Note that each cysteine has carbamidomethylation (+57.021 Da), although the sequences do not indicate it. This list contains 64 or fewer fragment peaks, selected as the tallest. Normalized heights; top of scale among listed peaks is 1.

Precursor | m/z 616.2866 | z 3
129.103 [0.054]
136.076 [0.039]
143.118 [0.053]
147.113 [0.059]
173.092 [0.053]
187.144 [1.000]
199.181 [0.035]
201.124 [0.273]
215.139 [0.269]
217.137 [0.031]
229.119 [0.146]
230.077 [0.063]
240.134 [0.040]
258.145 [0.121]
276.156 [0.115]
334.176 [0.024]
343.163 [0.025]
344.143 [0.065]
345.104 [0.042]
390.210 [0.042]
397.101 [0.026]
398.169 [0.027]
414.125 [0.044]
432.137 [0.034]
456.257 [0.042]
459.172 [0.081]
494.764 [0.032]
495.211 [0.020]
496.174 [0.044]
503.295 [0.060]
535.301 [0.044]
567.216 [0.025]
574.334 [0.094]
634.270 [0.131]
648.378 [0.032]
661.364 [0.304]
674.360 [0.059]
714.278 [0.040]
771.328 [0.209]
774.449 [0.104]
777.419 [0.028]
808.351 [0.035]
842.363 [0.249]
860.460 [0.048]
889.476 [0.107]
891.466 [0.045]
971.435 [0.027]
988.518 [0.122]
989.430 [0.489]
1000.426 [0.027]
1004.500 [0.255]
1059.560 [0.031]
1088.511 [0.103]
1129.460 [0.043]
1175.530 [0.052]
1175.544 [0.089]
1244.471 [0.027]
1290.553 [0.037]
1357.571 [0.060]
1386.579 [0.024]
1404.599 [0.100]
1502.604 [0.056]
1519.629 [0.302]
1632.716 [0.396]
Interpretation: TLLDNDSVFAHNEDEK
Confidence in the match: very high, 99%
Modifications: none
Calculated monoisotopic mass: 1845.8381 Da
Precursor mass error: -0.1 ppm
Intensity explained: 66%
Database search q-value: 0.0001
Protein match: Uncharacterized protein LOC113500331 (LOC113500331, A0A7E5W884)
Protein positions: 468-483
Taxon: Trichoplusia ni
Precursor neutral mass: 1845.838 Da
Order not fixed by the main ion series: T1-L2, N12-D14
Labelled peaks: y1-H2O+ 129.10 | y1+ 147.11 | a2+ 187.14 | int. LD-CO 201.12 | b2+ 215.14 | int. LD 229.12 | int. DN 230.08 | y2-H2O+ 258.15 | y2+ 276.16 | int. SVF 334.18 | int. LDN 343.16 | int. DND 345.10 | int. DNDS 432.14 | y5+ 634.27 | y6+ 771.33 | y14-NH3++ 808.35 | y7+ 842.36 | y8-H2O+ 971.44 | y8+ 989.43 | y9+ 1088.51 | y10+ 1175.53 | y11+ 1290.55 | y12-H2O+ 1386.58 | y12+ 1404.60 | y13-NH3+ 1502.60 | y13+ 1519.63 | y14+ 1632.72

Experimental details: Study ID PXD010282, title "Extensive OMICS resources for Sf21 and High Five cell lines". Species in the dataset: Spodoptera frugiperda and Trichoplusia ni. The sample: strain: High Five; material: cells; extract: tryptic peptides, high pH reversed-phase prefractionated; method: MaxQuant Andromeda peak list, HCD FTMS. Digestion: trypsin. Fragment peaks have been charge-reduced to 1+ wherever their charge could be determined.